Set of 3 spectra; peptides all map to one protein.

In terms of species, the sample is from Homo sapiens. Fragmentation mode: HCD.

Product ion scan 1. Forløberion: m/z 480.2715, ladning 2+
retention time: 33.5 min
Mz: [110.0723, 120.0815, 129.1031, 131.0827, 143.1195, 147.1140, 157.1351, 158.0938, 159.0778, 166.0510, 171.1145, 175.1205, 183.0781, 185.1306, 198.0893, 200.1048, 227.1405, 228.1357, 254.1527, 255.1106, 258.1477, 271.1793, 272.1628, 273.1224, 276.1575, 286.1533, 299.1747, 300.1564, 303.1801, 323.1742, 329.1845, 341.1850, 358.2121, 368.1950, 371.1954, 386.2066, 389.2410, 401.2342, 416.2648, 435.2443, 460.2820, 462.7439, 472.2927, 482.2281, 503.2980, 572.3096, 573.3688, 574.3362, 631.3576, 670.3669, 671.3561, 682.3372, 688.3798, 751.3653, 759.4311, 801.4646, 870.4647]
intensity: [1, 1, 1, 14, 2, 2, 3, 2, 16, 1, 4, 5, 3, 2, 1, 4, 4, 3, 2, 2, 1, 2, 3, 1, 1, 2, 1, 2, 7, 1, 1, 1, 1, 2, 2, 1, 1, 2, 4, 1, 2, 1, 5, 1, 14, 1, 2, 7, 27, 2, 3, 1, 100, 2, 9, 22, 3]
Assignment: SALGGASLGAR (confident, 99%)
Fragment annotation: {"y1": 175.1205, "y3": 303.1801, "y4": 416.2648, "y5": 503.2980, "y6": 574.3362, "y7": 631.3576, "y8": 688.3798, "y9": 801.4646, "y9++": 401.2342, "b2": 159.0778, "b3": 272.1628, "b4": 329.1845, "b5": 386.2066, "y1-NH3": 158.0938, "y3-NH3": 286.1533, "y8-H2O": 670.3669, "y8-NH3": 671.3561, "b3-H2O": 254.1527, "b5-H2O": 368.1950, "a2": 131.0827, "a5": 358.2121, "LG-CO internal": 143.1195, "AL-CO internal": 157.1351, "LG internal": 171.1145, "AL internal": 185.1306, "LGG internal": 228.1357, "SLG internal": 258.1477, "GGAS internal": 273.1224, "ALGG internal": 299.1747}

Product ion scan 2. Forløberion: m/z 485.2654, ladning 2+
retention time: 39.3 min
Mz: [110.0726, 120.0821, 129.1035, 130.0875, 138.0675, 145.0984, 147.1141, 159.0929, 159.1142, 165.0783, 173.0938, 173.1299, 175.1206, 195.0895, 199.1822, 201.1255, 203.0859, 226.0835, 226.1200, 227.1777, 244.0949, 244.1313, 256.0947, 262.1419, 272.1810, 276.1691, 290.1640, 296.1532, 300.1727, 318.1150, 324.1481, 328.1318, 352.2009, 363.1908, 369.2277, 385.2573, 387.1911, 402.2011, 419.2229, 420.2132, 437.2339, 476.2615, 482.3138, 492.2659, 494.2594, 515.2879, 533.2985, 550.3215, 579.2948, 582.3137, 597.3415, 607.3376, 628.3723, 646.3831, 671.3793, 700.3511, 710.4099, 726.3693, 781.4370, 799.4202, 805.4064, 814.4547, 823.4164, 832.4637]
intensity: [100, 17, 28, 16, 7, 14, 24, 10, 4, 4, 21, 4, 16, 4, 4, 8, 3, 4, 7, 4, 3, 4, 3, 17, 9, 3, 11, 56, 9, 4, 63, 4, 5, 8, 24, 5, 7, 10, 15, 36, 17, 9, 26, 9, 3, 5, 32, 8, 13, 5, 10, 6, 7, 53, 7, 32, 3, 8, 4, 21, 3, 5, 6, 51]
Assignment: HWLIGTDK (confident, 99%)
Fragment annotation: {"y1": 147.1141, "y2": 262.1419, "y3": 363.1908, "y4": 420.2132, "y5": 533.2985, "y6": 646.3831, "y7": 832.4637, "b2": 324.1481, "b3": 437.2339, "b4": 550.3215, "b5": 607.3376, "b7": 823.4164, "y1-H2O": 129.1035, "y1-NH3": 130.0875, "y2-H2O": 244.1313, "y4-H2O": 402.2011, "y5-H2O": 515.2879, "y6-H2O": 628.3723, "y7-H2O": 814.4547, "b3-H2O": 419.2229, "b7-H2O": 805.4064, "a2": 296.1532, "prec-H2O++": 476.2615, "LI-CO internal": 199.1822, "LI internal": 227.1777, "WL internal": 300.1727, "IGTD internal": 387.1911, "Imm-H": 110.0726, "Imm-W": 159.0929}

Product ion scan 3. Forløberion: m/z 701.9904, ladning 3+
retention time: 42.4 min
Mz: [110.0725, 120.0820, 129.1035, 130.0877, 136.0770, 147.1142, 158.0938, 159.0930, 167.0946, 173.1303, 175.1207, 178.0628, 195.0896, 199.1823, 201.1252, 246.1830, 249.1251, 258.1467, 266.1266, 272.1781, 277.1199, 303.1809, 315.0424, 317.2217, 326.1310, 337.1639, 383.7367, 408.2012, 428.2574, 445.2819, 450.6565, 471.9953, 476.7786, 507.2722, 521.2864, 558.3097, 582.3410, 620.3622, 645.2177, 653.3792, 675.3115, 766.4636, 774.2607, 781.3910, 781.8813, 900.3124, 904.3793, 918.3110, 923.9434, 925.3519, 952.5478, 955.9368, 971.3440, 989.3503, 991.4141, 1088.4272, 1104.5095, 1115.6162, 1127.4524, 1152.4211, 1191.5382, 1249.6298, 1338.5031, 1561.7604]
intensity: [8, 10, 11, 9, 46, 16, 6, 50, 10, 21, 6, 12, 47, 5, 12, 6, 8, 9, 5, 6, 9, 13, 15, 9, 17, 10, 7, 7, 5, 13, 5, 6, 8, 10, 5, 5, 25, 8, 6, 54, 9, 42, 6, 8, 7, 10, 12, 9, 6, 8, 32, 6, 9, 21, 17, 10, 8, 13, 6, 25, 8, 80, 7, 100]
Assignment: GHMM(+15.99)GDEGSAYWIAHQAVK (confident, 98%)
Fragment annotation: {"y1": 147.1142, "y2": 246.1830, "y3": 317.2217, "y4": 445.2819, "y5": 582.3410, "y6": 653.3792, "y7": 766.4636, "y7++": 383.7367, "y8": 952.5478, "y8++": 476.7786, "y9": 1115.6162, "y9++": 558.3097, "b2": 195.0896, "b3": 326.1310, "b6": 645.2177, "b7": 774.2607, "b9": 918.3110, "b10": 989.3503, "b11": 1152.4211, "b12": 1338.5031, "y1-H2O": 129.1035, "y1-NH3": 130.0877, "y4-NH3": 428.2574, "b9-H2O": 900.3124, "b9-H2O++": 450.6565, "b10-CH4SO": 925.3519, "b10-H2O": 971.3440, "b11-CH4SO": 1088.4272, "a2": 167.0946, "HQ internal": 266.1266, "AHQ internal": 337.1639, "AHQA internal": 408.2012, "Imm-H": 110.0725, "Imm-Y": 136.0770, "Imm-W": 159.0930}

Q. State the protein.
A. N-acetyl-D-glucosamine kinase (NAGK, Q9UJ70).

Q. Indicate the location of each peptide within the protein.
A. HWLIGTDK (37-44), GHMMGDEGSAYWIAHQAVK (147-165), SALGGASLGAR (311-321).

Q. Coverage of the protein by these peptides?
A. They account for 38 of the protein's 344 residues (11%).